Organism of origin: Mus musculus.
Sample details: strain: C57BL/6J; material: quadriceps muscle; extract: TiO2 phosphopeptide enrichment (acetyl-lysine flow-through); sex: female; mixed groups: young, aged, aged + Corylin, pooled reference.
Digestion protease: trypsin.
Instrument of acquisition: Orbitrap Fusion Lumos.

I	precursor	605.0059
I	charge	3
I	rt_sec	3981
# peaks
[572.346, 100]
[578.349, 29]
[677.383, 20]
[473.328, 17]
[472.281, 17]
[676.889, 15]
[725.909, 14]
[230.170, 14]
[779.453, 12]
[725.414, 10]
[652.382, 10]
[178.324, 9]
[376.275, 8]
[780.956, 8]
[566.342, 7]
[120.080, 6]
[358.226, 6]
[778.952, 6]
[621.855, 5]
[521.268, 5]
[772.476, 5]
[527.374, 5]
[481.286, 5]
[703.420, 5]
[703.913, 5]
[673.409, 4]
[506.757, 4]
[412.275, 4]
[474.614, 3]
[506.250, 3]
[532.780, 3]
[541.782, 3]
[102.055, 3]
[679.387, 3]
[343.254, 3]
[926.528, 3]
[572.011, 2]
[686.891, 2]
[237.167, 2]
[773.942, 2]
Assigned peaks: 102.055 is imm(E) | 120.080 is imm(F) | 230.170 is cleaved tag | 237.167 is y2++ | 343.254 is b1 | 358.226 is b4-H3PO4++ | 376.275 is y1 | 412.275 is b2-H3PO4 | 472.281 is b6-H3PO4++ | 473.328 is y2 | 521.268 is b6++ | 572.346 is prec-H3PO4+++ | 621.855 is b9-H3PO4++ | 652.382 is y9++ | 673.409 is y4 | 686.891 is y10-H3PO4++ | 772.476 is y5
Candidate: [TMT6plex]-LS[Phospho]FRLDVAEPK[TMT6plex]
Reliability: 0.99
Mods: a TMT 6/10/11-plex tag on the N-terminus, phosphorylation on S2 and a TMT 6/10/11-plex tag on K11 | Molecular formula: C74[13C]8H136N17[15N]2O24P | Precursor mass error: +0.4 ppm | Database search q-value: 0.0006 | Protein: Obscurin (Obscn, A2AAJ9) | Order not fixed by the main ion series: F3-D6, A8-E9